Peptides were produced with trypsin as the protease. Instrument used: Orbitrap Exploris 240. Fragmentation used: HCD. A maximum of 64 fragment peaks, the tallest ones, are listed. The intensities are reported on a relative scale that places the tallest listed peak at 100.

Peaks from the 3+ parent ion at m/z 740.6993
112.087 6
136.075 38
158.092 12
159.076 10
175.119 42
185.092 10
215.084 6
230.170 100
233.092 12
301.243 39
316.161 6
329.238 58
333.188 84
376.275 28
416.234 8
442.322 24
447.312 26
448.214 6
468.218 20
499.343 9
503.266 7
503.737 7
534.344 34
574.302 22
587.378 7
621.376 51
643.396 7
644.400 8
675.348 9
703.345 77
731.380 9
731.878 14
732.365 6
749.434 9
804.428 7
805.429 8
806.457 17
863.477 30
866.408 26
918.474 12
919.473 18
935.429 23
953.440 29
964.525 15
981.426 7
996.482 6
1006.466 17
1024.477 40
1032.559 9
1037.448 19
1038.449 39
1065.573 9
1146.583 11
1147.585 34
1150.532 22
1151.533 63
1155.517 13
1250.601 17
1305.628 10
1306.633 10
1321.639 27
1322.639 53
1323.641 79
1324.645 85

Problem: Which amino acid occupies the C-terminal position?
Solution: Lysine (K).

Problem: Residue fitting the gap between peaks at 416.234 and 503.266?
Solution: The residue matching the gap of 87.032 is serine (S), residue mass 87.032.

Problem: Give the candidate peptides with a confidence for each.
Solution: (tmt)-ADSAEYSAMTTGGQSSAK(tmt)
Certainty: high, 99%
Not ruled out: none in contention

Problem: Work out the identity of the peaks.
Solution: imm Y (136.075), tag ion (230.170), y1 (376.275), b2 (416.234), y2 (447.312), b3 (503.266), y3 (534.344), b4 (574.302), y4 (621.376), a5 (675.348), b5 (703.345), y5 (749.434), y6 (806.457), y7 (863.477), b6 (866.408), b7-H2O (935.429), b7 (953.440), y8 (964.525), a8 (996.482), b8-H2O (1006.466), b8 (1024.477), y9 (1065.573), b9 (1155.517)
Apparently also in the isolation window: (tmt)-VIGSGC(cam)NLDSAR (2+, m/z 739.38): y1 (175.119), y3 (333.188), b2 (442.322), y4 (448.214), b3 (499.343), b5 (643.396)